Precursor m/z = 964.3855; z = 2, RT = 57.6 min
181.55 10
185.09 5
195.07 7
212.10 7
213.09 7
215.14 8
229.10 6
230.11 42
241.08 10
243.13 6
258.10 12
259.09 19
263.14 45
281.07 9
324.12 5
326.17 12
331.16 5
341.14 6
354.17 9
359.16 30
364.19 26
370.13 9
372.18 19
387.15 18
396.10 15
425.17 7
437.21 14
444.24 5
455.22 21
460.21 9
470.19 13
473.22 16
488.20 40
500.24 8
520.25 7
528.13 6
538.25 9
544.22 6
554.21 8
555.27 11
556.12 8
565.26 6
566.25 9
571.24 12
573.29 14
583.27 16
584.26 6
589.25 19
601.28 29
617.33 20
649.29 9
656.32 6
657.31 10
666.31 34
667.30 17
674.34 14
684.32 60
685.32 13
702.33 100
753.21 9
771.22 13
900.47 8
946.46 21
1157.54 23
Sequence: C[Pyro-carbamidomethyl]HDC[Carbamidomethyl]SQPC[Carbamidomethyl]PWPMIEK
Conf.: tentative
Neutral mass: 1926.756 Da
Marked peaks:
mz,ion
281.07,b(2)
396.10,b(3)
528.13,a(4)
556.12,b(4)
617.33,y(5)
753.21,b(6)-H2O
771.22,b(6)
900.47,y(7)
1157.54,y(9)

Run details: The sample was taken from Homo sapiens. Digestion protease: trypsin. Instrument used: Orbitrap Eclipse. Fragmentation used: HCD.